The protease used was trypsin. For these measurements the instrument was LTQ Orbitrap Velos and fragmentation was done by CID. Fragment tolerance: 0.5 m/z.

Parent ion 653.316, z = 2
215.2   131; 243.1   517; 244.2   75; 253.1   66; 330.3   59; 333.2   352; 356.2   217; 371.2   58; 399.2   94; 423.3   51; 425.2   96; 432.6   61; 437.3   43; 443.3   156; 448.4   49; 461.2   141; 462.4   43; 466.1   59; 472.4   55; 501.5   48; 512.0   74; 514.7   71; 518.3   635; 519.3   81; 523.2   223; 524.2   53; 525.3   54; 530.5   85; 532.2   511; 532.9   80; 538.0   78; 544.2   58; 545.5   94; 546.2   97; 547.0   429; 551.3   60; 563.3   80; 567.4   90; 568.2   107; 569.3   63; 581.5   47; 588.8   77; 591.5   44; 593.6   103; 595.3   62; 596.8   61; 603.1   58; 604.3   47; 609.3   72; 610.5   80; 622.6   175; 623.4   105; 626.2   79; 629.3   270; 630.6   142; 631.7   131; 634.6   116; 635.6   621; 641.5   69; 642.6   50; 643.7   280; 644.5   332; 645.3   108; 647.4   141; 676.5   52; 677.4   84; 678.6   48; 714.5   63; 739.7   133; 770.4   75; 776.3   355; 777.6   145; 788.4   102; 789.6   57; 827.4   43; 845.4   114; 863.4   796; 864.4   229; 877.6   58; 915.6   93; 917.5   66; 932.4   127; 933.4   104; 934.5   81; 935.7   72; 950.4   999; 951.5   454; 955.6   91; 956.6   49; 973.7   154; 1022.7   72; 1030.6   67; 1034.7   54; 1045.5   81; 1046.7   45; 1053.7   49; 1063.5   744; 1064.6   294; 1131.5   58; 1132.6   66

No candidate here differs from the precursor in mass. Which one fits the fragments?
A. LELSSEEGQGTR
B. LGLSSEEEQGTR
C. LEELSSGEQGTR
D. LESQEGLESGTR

The answer is A. Matched b and y ions stand at 20 for A, 12 for B, 12 for C and 10 for D.

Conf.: 0.99
Ions assigned: 333.2 -> y3 +GTR | 461.2 -> y4 +Q | 518.3 -> y5 +G | 647.4 -> y6 +E | 776.3 -> y7 +E | 863.4 -> y8 +S | 950.4 -> y9 +S | 1063.5 -> y10 +L | 532.2 -> y10²⁺ | 596.8 -> y11²⁺ +E | 243.1 -> b2 +LE | 356.2 -> b3 +L | 443.3 -> b4 +S | 788.4 -> b7 +SEE | 845.4 -> b8 +G | 1030.6 -> b10 +QG | 1131.5 -> b11 +T | 629.3 -> y6-H2O | 932.4 -> y9-H2O | 1045.5 -> y10-H2O | 425.2 -> b4-H2O | 770.4 -> b7-H2O | 827.4 -> b8-H2O | 215.2 -> a2 | 644.5 -> p-H2O²⁺ | 519.3 -> y5 iso1 | 789.6 -> b7 iso1 | 864.4 -> y8 iso1 | 951.5 -> y9 iso1 | 1064.6 -> y10 iso1